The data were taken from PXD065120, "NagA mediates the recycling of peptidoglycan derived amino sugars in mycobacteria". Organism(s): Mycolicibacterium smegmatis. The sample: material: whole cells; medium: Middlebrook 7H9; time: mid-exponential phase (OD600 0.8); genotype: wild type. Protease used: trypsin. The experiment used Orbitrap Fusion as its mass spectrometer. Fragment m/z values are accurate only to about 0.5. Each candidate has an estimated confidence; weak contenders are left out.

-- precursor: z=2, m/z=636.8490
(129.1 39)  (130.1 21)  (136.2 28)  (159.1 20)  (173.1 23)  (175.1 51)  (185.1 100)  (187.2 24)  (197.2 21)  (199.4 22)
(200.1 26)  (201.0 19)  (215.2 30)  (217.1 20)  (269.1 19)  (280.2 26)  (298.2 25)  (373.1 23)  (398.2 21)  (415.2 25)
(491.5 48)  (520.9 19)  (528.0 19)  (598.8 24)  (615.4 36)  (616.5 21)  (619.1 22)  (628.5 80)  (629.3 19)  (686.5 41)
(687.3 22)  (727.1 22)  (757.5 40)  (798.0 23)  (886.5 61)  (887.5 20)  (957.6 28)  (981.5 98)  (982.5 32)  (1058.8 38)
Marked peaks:
b11-H2O: 981.5
y9: 886.5
y1: 175.1
y7: 686.5
y8: 757.5
y11: 1058.8
y6: 615.4
b11-H2O M+1: 982.5
b2: 215.2
y10: 957.6
b3-H2O: 298.2
a2: 187.2
y7 M+1: 687.3
b2-H2O: 197.2
y9 M+1: 887.5
y11-H2O²⁺: 520.9
Proposed peptide: LTTAEAANGIGVR [very strong]
Mods: none
Calculated monoisotopic mass: 1271.6834 Da
Error: +0.1 ppm
Share of listed intensity explained: 45%
Organism: Mycolicibacterium smegmatis
Order taken from the database: L1-T2, N8-V12